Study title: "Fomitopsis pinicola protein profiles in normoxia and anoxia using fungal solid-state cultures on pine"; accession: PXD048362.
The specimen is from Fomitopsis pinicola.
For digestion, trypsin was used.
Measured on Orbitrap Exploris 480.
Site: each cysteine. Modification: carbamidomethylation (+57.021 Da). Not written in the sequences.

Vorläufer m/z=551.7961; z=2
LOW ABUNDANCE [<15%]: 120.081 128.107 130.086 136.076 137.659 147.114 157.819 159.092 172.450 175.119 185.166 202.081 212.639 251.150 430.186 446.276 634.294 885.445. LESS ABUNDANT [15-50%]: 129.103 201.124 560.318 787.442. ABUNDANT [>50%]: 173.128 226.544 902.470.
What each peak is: 173.128 (a2) | 902.470 (y8) | 560.318 (y5) | 201.124 (b2) | 787.442 (y7) | 175.119 (y1) | 430.186 (b4) | 885.445 (y8-17) | 446.276 (y4) | 202.081 (internal NS)
Best candidate: SIDNINSALR
Match probability: 0.99
PTMs: none
Chemical formula: C45H79N15O17
Monoisotopic mass: 1101.5778 Da
Share of listed intensity explained: 60%
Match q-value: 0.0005
Protein match: NADP-dependent oxidoreductase domain-containing protein (FOMPIDRAFT_1021199, S8EM75)
Neutral mass: 1101.578 Da
Residues the ladder does not order: S1-I2, S7-L9